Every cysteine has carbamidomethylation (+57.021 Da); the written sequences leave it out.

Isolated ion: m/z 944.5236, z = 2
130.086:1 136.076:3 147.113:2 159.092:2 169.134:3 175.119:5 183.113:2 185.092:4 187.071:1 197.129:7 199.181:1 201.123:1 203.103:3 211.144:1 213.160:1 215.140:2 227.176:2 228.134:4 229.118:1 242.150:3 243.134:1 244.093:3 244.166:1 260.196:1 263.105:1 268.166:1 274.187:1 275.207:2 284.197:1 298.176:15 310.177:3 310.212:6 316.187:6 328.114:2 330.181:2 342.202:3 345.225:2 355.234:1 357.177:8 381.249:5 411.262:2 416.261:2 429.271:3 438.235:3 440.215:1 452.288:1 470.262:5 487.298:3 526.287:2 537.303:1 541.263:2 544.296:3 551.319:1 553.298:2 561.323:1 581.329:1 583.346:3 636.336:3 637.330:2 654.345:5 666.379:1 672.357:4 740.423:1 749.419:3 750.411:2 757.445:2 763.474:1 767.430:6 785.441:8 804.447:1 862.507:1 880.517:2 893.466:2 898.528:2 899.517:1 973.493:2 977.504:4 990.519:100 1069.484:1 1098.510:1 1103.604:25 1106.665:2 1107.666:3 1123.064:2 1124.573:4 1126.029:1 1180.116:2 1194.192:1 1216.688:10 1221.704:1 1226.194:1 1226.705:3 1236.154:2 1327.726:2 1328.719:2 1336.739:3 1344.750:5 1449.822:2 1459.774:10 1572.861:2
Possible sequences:
* TTLLDQLIPCFVAAGLR [0.99]
Modifications: only the fixed ones; Monoisotopic mass: 1887.0288 Da; Intensity explained: 71%; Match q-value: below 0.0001; Neutral mass: 1887.033 Da; Order taken from the database: C10-V12, G15-L16
Ions assigned:
175.119,y1+
345.225,y3+
416.261,y4+
487.298,y5+
893.466,y8+
990.519,y9+
1103.604,y10+
1216.688,y11+
1344.750,y12+
1459.774,y13+
1572.861,y14+
203.103,b2+
316.187,b3+
429.271,b4+
544.296,b5+
672.357,b6+
785.441,b7+
898.528,b8+
973.493,y9-NH3+
1327.726,y12-NH3+
185.092,b2-H2O+
298.176,b3-H2O+
411.262,b4-H2O+
526.287,b5-H2O+
654.345,b6-H2O+
767.430,b7-H2O+
880.517,b8-H2O+
757.445,a7+
197.129,internal-TL-H2O
199.181,internal-LL-CO
201.123,internal-LD-CO
211.144,internal-IP
215.140,internal-TL
227.176,internal-LL
229.118,internal-LD
242.150,internal-QL
244.093,internal-DQ
342.202,internal-LLD
355.234,internal-QLI
357.177,internal-LDQ
452.288,internal-QLIP
470.262,internal-LLDQ
1328.719,y12-NH3+ 13C

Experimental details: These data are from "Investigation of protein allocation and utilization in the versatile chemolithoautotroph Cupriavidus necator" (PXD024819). Sample species: Cupriavidus necator H16. Conditions of this sample: strain: H16 (DSM 428); genome: GCA_000009285.2; material: whole cells; setting: chemostat steady state; medium: minimal medium, ammonium limitation (fructose carbon source); dilution rate: 0.25 per hour. enzyme=trypsin. Tandem mass spectra were obtained on Q Exactive HF by means of HCD fragmentation.